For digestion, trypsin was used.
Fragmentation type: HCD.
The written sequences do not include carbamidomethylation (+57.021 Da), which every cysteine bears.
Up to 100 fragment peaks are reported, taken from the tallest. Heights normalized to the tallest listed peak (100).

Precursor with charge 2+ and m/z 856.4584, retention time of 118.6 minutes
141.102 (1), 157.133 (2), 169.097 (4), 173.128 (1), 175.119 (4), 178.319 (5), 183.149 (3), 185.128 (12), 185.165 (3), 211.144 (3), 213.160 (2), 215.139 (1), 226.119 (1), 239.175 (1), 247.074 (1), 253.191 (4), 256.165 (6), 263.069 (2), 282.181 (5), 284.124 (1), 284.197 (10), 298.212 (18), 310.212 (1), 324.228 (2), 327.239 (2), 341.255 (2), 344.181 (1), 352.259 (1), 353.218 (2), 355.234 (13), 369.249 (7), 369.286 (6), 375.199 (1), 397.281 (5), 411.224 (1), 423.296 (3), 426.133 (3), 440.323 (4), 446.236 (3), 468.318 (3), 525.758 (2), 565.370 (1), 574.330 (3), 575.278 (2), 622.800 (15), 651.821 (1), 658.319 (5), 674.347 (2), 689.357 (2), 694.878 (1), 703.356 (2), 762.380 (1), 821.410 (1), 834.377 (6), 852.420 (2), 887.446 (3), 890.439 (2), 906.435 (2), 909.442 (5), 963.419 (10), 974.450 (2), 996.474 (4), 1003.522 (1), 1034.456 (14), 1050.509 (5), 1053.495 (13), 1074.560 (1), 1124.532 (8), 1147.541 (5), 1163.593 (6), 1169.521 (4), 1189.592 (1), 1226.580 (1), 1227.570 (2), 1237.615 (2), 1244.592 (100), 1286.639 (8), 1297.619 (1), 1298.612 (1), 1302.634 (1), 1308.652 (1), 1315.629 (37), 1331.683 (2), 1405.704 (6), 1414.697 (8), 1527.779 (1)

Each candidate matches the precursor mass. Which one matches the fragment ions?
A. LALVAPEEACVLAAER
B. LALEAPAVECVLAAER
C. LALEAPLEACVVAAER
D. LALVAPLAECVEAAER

LALVAPLAECVEAAER, candidate D. Count the b and y ions that match: 15 for A, 7 for B, 7 for C and 20 for D.

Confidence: 99%
Assignments: {"y1": 175.12, "y3": 375.20, "y4": 446.24, "y5": 575.28, "y6": 674.35, "y7": 834.38, "y8": 963.42, "y9": 1034.46, "y10": 1147.54, "y11": 1244.59, "y11(2+)": 622.80, "y12": 1315.63, "y12(2+)": 658.32, "y13": 1414.70, "y14": 1527.78, "b2": 185.13, "b3": 298.21, "b4": 397.28, "b5": 468.32, "b6": 565.37, "y11-18": 1226.58, "y11-17": 1227.57, "y12-18": 1297.62, "y12-17": 1298.61, "a2": 157.13, "a4": 369.29, "a5": 440.32, "AP-28 internal": 141.10, "AP internal": 169.10, "PL-28 internal": 183.15, "LV-28 internal": 185.17, "PL internal": 211.14, "LV internal": 213.16, "APL internal": 282.18, "ALV internal": 284.20, "APLA internal": 353.22, "ALVA internal": 355.23, "PLAE internal": 411.22}